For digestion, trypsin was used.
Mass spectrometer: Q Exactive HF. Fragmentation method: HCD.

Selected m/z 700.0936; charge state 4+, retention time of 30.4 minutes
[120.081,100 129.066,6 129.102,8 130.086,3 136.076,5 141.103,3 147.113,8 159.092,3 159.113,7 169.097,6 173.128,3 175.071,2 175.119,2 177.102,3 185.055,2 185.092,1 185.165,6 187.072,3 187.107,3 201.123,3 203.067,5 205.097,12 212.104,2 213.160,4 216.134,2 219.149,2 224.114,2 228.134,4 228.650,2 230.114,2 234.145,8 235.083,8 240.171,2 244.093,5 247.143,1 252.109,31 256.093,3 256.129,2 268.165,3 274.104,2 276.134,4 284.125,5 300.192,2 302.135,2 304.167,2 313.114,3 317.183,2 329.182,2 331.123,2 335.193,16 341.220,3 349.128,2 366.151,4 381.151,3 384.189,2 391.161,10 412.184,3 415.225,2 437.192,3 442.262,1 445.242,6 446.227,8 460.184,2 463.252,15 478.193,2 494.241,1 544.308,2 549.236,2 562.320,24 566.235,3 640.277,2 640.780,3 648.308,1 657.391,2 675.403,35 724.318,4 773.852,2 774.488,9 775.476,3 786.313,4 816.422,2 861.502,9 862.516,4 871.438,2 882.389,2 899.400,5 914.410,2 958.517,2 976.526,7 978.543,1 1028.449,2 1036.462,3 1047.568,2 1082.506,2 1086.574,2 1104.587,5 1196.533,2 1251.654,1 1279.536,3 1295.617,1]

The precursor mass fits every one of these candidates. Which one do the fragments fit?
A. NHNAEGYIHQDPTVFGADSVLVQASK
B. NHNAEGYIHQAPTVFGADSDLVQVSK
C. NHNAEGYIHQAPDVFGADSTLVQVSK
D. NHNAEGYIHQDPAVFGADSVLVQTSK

Selected: D, NHNAEGYIHQDPAVFGADSVLVQTSK.

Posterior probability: 99%
Explained peaks:
ion	m/z
y1	147.113
y2	234.145
y3	335.193
y4	463.252
y5	562.320
y6	675.403
y8	861.502
y9	976.526
y10	1047.568
y11	1104.587
y12	1251.654
b2	252.109
b3	366.151
b4	437.192
b5	566.235
b7	786.313
b8	899.400
b9	1036.462
b11	1279.536
b11²⁺	640.277
b13²⁺	724.318
b14²⁺	773.852
y1-H2O	129.102
y1-NH3	130.086
y2-H2O	216.134
y3-H2O	317.183
y3-H2O²⁺	159.092
y4-H2O	445.242
y4-NH3	446.227
y5-H2O	544.308
y6-H2O	657.391
y9-H2O	958.517
y11-H2O	1086.574
b2-NH3	235.083
b3-NH3	349.128
a2	224.114
internal-GA	129.066
internal-PA-CO	141.103
internal-SV-CO	159.113
internal-PA	169.097
internal-DS-CO	175.071
internal-FG-CO	177.102
internal-DS-H2O	185.055
internal-VL-CO	185.165
internal-EG	187.072
internal-SV	187.107
internal-DS	203.067
internal-FG	205.097
internal-QT-H2O	212.104
internal-VL	213.160
internal-VF-CO	219.149
internal-VQ	228.134
internal-QT	230.114
internal-QD	244.093
internal-VF	247.143
internal-ADS-H2O	256.093
internal-PAV	268.165
internal-ADS	274.104
internal-FGA	276.134
internal-DPA	284.125
internal-SVL	300.192
internal-DSV	302.135
internal-VFG	304.167
internal-VQT	329.182
internal-GADS	331.123
internal-LVQ	341.220
internal-HQD	381.151
internal-FGAD	391.161
internal-QDPA	412.184
imm F	120.081
imm Y	136.076
b11²⁺+i	640.780